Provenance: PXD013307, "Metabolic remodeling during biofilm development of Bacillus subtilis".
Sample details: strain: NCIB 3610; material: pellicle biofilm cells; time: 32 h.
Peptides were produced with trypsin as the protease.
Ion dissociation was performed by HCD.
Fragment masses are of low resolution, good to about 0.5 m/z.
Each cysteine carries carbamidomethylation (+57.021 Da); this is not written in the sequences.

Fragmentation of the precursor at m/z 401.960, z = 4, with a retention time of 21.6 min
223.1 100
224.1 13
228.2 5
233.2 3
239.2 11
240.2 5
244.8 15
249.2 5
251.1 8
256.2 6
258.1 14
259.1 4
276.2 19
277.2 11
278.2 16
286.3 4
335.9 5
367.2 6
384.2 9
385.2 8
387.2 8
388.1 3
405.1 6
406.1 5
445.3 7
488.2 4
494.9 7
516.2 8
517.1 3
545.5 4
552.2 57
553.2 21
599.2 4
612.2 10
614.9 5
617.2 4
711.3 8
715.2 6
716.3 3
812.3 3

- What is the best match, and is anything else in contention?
  VRPYTVNRPEDMK (secure, 99%)

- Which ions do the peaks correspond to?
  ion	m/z
y2+	278.2
y7++	445.3
y8++	494.9
y9++	545.5
b2+	256.2
b4+	516.2
b5+	617.2
b2-NH3+	239.2
a2+	228.2
b4+ iso1	517.1

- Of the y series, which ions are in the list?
  y2, y7, y8 and y9.

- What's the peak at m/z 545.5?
  The signal at m/z 545.5 is annotated y9++: the last 9 residues (TVNRPEDMK), charge 2+.